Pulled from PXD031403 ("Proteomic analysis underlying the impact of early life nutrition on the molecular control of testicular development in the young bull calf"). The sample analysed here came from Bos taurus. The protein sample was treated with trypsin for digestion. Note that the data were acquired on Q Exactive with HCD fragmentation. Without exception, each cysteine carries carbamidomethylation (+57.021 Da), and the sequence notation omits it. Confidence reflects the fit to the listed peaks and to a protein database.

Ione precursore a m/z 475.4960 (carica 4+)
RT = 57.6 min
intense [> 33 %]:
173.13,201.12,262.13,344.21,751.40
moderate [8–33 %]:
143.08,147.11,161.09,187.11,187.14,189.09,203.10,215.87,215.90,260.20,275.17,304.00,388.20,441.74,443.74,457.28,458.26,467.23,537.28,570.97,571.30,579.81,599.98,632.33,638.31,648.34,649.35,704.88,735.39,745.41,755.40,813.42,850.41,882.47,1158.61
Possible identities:
1) TSSNTLHYIHIEQLDK (near certain, 99%)
Formula: C83H131N23O28
Mass error: +0.8 ppm
Share of listed intensity explained: 28%
Bond coverage: 10 of 15
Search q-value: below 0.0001
Protein match: E3 ubiquitin-protein ligase HUWE1 (HUWE1, A0AAA9SGA6)
Protein's organism: Bos taurus
Residues the ladder does not order: S3-N4, Y8-I9, E12-D15
Peak labels: 147.11 (y1 +K) | 632.33 (y5) | 745.41 (y6 +I) | 882.47 (y7 +H) | 441.74 (y7^2) | 1158.61 (y9 +YI) | 579.81 (y9^2) | 648.34 (y10^2 +H) | 704.88 (y11^2 +L) | 755.40 (y12^2 +T) | 570.97 (y14^3 +SN) | 599.98 (y15^3 +S) | 189.09 (b2 +TS) | 571.30 (y9-17^2) | 161.09 (a2)